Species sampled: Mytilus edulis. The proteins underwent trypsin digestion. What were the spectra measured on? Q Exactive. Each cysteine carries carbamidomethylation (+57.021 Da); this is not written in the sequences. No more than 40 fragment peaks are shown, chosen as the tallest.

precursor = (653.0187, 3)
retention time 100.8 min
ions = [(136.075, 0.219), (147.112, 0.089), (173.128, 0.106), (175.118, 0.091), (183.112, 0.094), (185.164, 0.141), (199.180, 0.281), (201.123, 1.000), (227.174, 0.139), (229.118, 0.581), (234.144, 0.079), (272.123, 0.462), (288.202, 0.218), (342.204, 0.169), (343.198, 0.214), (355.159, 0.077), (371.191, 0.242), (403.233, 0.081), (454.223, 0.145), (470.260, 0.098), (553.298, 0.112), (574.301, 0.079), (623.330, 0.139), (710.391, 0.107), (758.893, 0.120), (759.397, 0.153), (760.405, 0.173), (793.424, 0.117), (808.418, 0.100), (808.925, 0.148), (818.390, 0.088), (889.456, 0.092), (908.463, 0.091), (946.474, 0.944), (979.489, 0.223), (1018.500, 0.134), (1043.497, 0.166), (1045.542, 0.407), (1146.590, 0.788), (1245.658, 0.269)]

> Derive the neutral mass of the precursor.
1956.034 Da, which is the difference m/z − 1.00728 multiplied by 3.

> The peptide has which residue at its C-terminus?
Lysine, written K.

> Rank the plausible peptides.
DLIVGDVVTVGECRPLSK 99%

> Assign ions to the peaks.
201.123 is a2; 946.474 is y8; 1146.590 is y10; 229.118 is b2; 272.123 is internal VGD; 1045.542 is y9; 199.180 is internal LI-CO; 1245.658 is y11; 371.191 is internal VGDV; 760.405 is y6; 342.204 is b3; 759.397 is y14^2+ isotope; 808.925 is y15^2+ isotope; 227.174 is internal LI; 623.330 is y11^2+; 758.893 is y14^2+; 808.418 is y15^2+; 889.456 is y7; 147.112 is y1; 234.144 is y2